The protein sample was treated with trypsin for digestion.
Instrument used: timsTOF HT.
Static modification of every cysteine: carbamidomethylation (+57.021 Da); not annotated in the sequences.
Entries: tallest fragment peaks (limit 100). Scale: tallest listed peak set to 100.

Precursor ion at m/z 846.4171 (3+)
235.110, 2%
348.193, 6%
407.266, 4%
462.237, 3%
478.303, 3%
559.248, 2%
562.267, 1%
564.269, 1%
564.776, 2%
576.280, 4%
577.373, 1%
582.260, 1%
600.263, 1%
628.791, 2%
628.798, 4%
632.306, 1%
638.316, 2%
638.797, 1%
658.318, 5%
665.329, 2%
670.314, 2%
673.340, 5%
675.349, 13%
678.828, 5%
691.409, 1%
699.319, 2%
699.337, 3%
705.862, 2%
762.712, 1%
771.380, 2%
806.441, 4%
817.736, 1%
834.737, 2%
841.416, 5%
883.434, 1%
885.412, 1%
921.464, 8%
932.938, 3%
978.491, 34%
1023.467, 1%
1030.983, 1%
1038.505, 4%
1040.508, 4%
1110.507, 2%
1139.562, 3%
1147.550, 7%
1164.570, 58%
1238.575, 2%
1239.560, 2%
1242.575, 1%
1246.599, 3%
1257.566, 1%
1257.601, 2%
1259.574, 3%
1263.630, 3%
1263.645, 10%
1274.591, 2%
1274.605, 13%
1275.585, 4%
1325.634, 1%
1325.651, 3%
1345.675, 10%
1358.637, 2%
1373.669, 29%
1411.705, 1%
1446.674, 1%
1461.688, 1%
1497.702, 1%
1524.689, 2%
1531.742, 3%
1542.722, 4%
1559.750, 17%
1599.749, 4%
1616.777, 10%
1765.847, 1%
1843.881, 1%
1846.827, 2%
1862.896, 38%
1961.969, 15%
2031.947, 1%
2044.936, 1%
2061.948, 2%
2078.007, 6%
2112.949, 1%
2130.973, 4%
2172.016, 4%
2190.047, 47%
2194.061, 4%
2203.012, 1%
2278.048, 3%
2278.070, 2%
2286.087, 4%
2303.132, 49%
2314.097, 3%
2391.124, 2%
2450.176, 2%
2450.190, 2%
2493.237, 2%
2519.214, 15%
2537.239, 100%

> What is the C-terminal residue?
K = lysine.

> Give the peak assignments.
y3 +FLK	407.27
y4 +A	478.30
y5 +V	577.37
y6 +N	691.41
y7 +D	806.44
y8 +D	921.46
y9 +G	978.49
y10 +W	1164.57
y11 +V	1263.63
y12²⁺ +F	705.86
y15 +HMS	1765.85
y15²⁺	883.43
y16 +P	1862.90
y17 +V	1961.97
y18²⁺ +N	1038.51
y19 +N	2190.05
y20 +I	2303.13
y21 +F	2450.19
b2 +SF	235.11
b3 +I	348.19
b4 +N	462.24
b5 +N	576.28
b6 +V	675.35
b9 +PHM	1040.51
b10²⁺ +S	564.27
b11 +F	1274.61
b12 +V	1373.67
b13 +W	1559.75
b14 +G	1616.78
b16 +DD	1846.83
b19 +NVA	2130.97
b20 +F	2278.05
b21 +L	2391.12
y10-NH3	1147.55
y11-NH3	1246.60
y19-H2O	2172.02
y20-NH3	2286.09
b5-NH3	559.25
b6-NH3	658.32
b9-NH3	1023.47
b10-NH3	1110.51
b11-NH3	1257.57
b11-H2O²⁺	628.80
b12-NH3²⁺	678.83
b13-NH3	1542.72
b13-H2O²⁺	771.38
b14-NH3	1599.75
b19-H2O	2112.95
a12	1345.68
precursor	2537.24
internal PHMSF	600.26

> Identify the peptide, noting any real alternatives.
SFINNVPHMSFVWGDDNVAFLK
ID confidence: 0.99
Not ruled out: nothing close

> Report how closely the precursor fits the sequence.
Calculated m/z: 846.4142; error: +3.4 ppm.

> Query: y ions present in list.
y3, y4, y5, y6, y7, y8, y9, y10, y11, y12, y15, y16, y17, y18, y19, y20 and y21.